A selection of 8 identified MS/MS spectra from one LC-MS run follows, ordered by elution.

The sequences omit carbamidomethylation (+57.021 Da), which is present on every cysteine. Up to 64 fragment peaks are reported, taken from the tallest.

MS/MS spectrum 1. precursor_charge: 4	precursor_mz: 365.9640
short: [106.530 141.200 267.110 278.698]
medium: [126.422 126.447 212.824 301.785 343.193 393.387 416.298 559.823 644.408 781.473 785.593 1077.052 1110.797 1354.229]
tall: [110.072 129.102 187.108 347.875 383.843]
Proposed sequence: KDVLSHHEVLRK (prob. 0.90)
Calculated mass: 1459.8259 Da; Protein: serine--tRNA ligase (SMACR_07013, A0A8S8ZA81); Observed mass: 1459.827 Da; Order taken from the database: K1-V3, L4-H6, E8-V9, L10-K12
Fragment annotation: 110.072 is immonium H, 129.102 is y1-H2O, 343.193 is b3, 416.298 is y3, 559.823 is y9(2+), 644.408 is y5, 781.473 is y6

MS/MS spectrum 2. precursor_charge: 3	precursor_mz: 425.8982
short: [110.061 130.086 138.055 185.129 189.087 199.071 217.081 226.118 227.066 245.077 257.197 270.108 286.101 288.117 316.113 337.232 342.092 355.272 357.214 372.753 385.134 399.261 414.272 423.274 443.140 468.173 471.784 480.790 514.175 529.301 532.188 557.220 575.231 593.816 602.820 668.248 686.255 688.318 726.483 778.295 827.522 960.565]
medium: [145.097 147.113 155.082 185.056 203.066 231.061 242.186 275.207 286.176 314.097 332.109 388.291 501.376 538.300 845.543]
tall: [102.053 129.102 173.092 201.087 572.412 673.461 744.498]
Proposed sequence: AEDDTATAILKK (prob. 0.99)
Calculated mass: 1274.6718 Da; Protein: CDC48 protein (SMACR_00109, A0A8S8ZNS3); Observed mass: 1274.673 Da; Order taken from the database: none
Fragment annotation: 129.102 is y1-H2O, 130.086 is y1-NH3, 147.113 is y1, 173.092 is a2, 185.129 is internal AI, 189.087 is internal DT-CO, 199.071 is internal DT-H2O, 201.087 is b2, 203.066 is internal DD-CO, 217.081 is internal DT, 227.066 is internal ED-H2O, 231.061 is internal DD, 242.186 is internal LK, 245.077 is internal ED, 257.197 is y2-H2O, 275.207 is y2, 286.176 is internal TAI, 288.117 is a3, 314.097 is internal DDT-H2O, 316.113 is b3, 332.109 is internal DDT, 337.232 is y6(2+), 355.272 is internal ILK, 357.214 is internal ATAI, 372.753 is y7(2+), 388.291 is y3, 399.261 is internal TAIL, 414.272 is y8-H2O(2+), 423.274 is y8(2+), 471.784 is y9-H2O(2+), 480.790 is y9(2+), 501.376 is y4, 514.175 is b5-H2O, 529.301 is y10-H2O(2+), 532.188 is b5, 538.300 is y10(2+), 572.412 is y5, 593.816 is y11-H2O(2+), 602.820 is y11(2+), 673.461 is y6, 686.255 is b7-H2O, 726.483 is y7-H2O, 744.498 is y7, 827.522 is y8-H2O, 845.543 is y8, 960.565 is y9

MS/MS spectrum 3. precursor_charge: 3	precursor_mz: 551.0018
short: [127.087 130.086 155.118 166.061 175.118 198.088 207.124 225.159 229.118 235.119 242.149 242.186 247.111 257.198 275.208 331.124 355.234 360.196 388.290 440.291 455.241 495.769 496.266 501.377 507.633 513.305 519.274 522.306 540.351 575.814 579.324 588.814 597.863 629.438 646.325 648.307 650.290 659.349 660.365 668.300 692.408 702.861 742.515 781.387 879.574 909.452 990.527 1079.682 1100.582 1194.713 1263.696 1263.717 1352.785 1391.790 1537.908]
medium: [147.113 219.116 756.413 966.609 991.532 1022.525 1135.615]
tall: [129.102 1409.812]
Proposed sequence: LKGSADLSHIQIIKK (prob. 0.99)
Calculated mass: 1649.9828 Da; Protein: CCT-beta (SMACR_03648, A0A8S9A137); Observed mass: 1649.984 Da; Order taken from the database: S4-A5
Fragment annotation: 129.102 is y1-H2O, 130.086 is y1-NH3, 147.113 is y1, 225.159 is b2-NH3, 242.186 is b2, 257.198 is y2-H2O, 275.208 is y2, 331.124 is internal GSAD, 355.234 is internal IQI, 388.290 is y3, 440.291 is y7(2+), 455.241 is b9(2+), 501.377 is y4, 513.305 is y14(3+), 540.351 is y9(2+), 575.814 is b11(2+), 597.863 is y10(2+), 629.438 is y5, 742.515 is y6, 879.574 is y7, 966.609 is y8, 1079.682 is y9, 1194.713 is y10, 1263.696 is b12, 1352.785 is y12, 1391.790 is y13-H2O, 1409.812 is y13, 1537.908 is y14
Probably mixed in: M[Oxidation]VIDGQPHPHSFLR/3 at m/z 550.61, with 175.118 is y1, 247.111 is b2, 360.196 is b3, 522.306 is y4, 756.413 is y6, 990.527 is y8

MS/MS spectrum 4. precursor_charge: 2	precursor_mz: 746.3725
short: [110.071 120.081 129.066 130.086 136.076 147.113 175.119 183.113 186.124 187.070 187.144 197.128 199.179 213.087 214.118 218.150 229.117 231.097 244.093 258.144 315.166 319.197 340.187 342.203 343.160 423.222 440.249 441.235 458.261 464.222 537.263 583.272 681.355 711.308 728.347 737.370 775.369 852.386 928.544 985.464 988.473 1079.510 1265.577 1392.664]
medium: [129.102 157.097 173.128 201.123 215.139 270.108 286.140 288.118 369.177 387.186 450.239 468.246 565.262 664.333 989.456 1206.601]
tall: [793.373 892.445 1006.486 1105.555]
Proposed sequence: VGETVNVEVDMTAK (prob. 0.99)
Calculated mass: 1490.7287 Da; Protein: Riboflavin synthase (SMACR_05191, A0A8S8ZVS3); Observed mass: 1490.730 Da; Order taken from the database: none
Fragment annotation: 129.102 is a2, 130.086 is y1-NH3, 147.113 is y1, 157.097 is b2, 186.124 is internal VN-CO, 187.070 is internal GE, 201.123 is y2-NH3, 213.087 is internal ET-H2O, 214.118 is internal VN, 218.150 is y2, 229.117 is internal VE, 231.097 is internal ET, 258.144 is a3, 270.108 is internal GET-H2O, 286.140 is b3, 288.118 is internal GET, 315.166 is internal TVN, 319.197 is y3, 343.160 is internal NVE, 369.177 is b4-H2O, 387.186 is b4, 450.239 is y4, 468.246 is b5-H2O, 565.262 is y5, 583.272 is b6-NH3, 664.333 is y6, 681.355 is b7-H2O, 737.370 is p-H2O(2+), 775.369 is y7-H2O, 793.373 is y7, 892.445 is y8, 988.473 is y9-H2O, 989.456 is y9-NH3, 1006.486 is y9, 1105.555 is y10, 1206.601 is y11, 1392.664 is y13

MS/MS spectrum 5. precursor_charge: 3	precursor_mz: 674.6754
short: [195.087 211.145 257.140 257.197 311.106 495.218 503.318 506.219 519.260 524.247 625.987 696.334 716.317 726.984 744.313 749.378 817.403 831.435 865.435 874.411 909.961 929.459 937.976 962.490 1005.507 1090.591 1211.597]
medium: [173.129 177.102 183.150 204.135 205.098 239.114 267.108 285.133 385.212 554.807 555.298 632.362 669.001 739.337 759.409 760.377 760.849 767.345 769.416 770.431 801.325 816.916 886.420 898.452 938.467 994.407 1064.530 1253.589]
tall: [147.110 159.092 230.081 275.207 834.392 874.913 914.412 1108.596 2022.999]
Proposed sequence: FGWDTHGLPIEHEIDKK (prob. 0.99)
Calculated mass: 2021.0007 Da; Protein: Isoleucine--tRNA ligase, cytoplasmic (SMACR_07812, A0A8S8ZH26); Observed mass: 2021.004 Da; Order taken from the database: W3-H6, P9-I10, I14-D15
Fragment annotation: 147.110 is y1, 159.092 is immonium W, 177.102 is a2, 183.150 is internal LP-CO, 195.087 is internal HG, 205.098 is b2, 211.145 is internal LP, 239.114 is internal TH, 257.197 is y2-H2O, 267.108 is internal EH, 275.207 is y2, 385.212 is y6(2+), 495.218 is internal HEID, 503.318 is y4, 554.807 is y9(2+), 632.362 is y5, 669.001 is p-NH3(3+), 716.317 is a6, 744.313 is b6, 769.416 is y6, 801.325 is b7, 874.411 is b15(2+), 886.420 is a8, 898.452 is y7, 914.412 is b8, 929.459 is b16-H2O(2+), 937.976 is y16(2+), 938.467 is b16(2+), 1090.591 is y9-H2O, 1108.596 is y9, 1253.589 is b11

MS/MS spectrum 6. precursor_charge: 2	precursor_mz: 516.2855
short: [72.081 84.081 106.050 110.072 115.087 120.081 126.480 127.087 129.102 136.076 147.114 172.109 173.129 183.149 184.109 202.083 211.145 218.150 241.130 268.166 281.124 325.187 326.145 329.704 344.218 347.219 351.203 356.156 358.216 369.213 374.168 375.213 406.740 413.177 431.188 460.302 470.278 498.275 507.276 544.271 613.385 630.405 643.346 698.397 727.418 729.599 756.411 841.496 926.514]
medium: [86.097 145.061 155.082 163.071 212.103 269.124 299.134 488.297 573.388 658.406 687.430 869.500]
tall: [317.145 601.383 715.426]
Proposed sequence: RFALLGGPGGS (prob. 0.99)
Calculated mass: 1030.5560 Da; Protein: Actin-related protein 3 (SMACR_02441, A0A8S8ZND9); Observed mass: 1030.556 Da; Order taken from the database: R1-A3
Fragment annotation: 86.097 is immonium L/I, 106.050 is y1, 120.081 is immonium F, 127.087 is internal GP-CO, 145.061 is y2-H2O, 155.082 is internal GP, 163.071 is y2, 202.083 is y3-H2O, 212.103 is internal GGP, 269.124 is internal GGPG, 299.134 is y4-H2O, 317.145 is y4, 325.187 is internal LGGP, 329.704 is b6(2+), 347.219 is a3, 356.156 is y5-H2O, 358.216 is b7(2+), 374.168 is y5, 375.213 is b3, 406.740 is b8(2+), 413.177 is y6-H2O, 431.188 is y6, 460.302 is a4, 488.297 is b4, 507.276 is p-H2O(2+), 544.271 is y7, 573.388 is a5, 601.383 is b5, 630.405 is a6, 658.406 is b6, 687.430 is a7, 698.397 is b7-NH3, 715.426 is b7, 869.500 is b9, 926.514 is b10

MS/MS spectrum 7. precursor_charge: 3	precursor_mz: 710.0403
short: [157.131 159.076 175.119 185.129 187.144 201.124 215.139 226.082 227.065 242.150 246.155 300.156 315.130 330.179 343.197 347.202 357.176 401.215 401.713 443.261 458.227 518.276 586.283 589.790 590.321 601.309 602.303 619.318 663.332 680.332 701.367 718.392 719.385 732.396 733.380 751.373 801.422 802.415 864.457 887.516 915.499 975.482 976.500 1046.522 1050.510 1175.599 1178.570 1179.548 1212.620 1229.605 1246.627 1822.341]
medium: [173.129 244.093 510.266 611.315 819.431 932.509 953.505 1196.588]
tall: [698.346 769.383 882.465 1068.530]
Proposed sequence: SLKNFQTIQDALASTYTAR (prob. 0.99)
Calculated mass: 2127.0960 Da; Protein: cysteine--tRNA ligase (SMACR_03362, A0A8S8ZV43); Observed mass: 2127.099 Da; Order taken from the database: S1-L2, K3-N4
Fragment annotation: 157.131 is internal AL-CO, 159.076 is internal AS, 173.129 is a2, 175.119 is y1, 185.129 is internal AL, 187.144 is internal TI-CO, 201.124 is b2, 215.139 is internal TI, 242.150 is internal IQ, 244.093 is internal QD, 246.155 is y2, 300.156 is internal DAL, 315.130 is internal QDA, 330.179 is y3-NH3, 343.197 is internal QTI, 347.202 is y3, 357.176 is internal IQD, 401.215 is b7-H2O(2+), 401.713 is b7-NH3(2+), 443.261 is b4, 458.227 is internal TIQD, 510.266 is y4, 589.790 is y11-H2O(2+), 590.321 is b5, 611.315 is y5, 680.332 is y6-H2O, 698.346 is y6, 701.367 is b6-NH3, 718.392 is b6, 751.373 is y7-H2O, 769.383 is y7, 801.422 is b7-H2O, 802.415 is b7-NH3, 819.431 is b7, 864.457 is y8-H2O, 882.465 is y8, 915.499 is b8-NH3, 932.509 is b8, 953.505 is y9, 1050.510 is y10-H2O, 1068.530 is y10, 1175.599 is b10, 1178.570 is y11-H2O, 1179.548 is y11-NH3, 1196.588 is y11, 1229.605 is b11-NH3, 1246.627 is b11

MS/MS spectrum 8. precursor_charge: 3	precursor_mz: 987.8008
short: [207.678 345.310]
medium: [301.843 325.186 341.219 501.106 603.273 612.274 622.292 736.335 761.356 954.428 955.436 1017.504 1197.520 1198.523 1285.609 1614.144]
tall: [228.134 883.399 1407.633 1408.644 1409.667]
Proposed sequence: NLLPGM[Oxidation]PNYLDFYPLNEAFNGGGFER (prob. 0.90)
Calculated mass: 2960.3803 Da; Protein: alpha-amylase (SMACR_03618, A0A8S9A1M9); Observed mass: 2960.381 Da; Order taken from the database: N1-L2, P4-L15, N16-E17, G21-R26
Fragment annotation: 228.134 is b2, 325.186 is internal PLN, 341.219 is b3, 603.273 is internal PNYLD, 622.292 is y6, 736.335 is y7, 883.399 is y8, 954.428 is y9, 955.436 is y9+i, 1197.520 is y11, 1198.523 is y11+i

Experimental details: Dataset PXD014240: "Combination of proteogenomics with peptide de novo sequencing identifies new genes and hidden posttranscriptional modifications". The analysed material came from Sordaria macrospora. Experimental condition: strain: R19027 (wild type); genotype: wild type; genome: PRJNA391581; material: mycelium; time: 7 days; medium: BMM liquid medium; method: trypsin digestion, pH 8. Proteins were cut into peptides with trypsin.